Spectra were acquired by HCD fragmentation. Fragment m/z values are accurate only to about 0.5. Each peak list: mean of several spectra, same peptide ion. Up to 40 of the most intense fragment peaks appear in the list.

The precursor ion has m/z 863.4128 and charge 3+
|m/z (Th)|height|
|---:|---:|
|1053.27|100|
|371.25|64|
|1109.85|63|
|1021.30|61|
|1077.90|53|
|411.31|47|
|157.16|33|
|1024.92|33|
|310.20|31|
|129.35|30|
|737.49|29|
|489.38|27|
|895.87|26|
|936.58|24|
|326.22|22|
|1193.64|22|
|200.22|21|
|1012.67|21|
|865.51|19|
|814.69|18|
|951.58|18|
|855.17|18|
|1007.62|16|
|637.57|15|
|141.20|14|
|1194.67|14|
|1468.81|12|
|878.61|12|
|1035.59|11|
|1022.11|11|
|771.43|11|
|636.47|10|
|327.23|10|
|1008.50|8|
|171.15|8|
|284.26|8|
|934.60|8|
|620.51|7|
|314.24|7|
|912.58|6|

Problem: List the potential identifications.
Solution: GEAIIGTGVGQHQM(+15.99)WAAQYYTYK (0.98)

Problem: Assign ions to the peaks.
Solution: y2 = 310.20, b4 = 371.25, y3 = 411.31, y5 = 737.49, y6 = 865.51, y14++ = 895.87, y7 = 936.58, y8 = 1007.62, y8 isotope = 1008.50, y17++ = 1024.92, y18++ = 1053.27, y19++ = 1109.85, y9 = 1193.64, y9 isotope = 1194.67, y11 = 1468.81

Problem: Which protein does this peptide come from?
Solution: Acetolactate synthase 1, chloroplastic (ALS1, Q41768), residues 445 to 467.

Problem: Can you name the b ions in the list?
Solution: b4.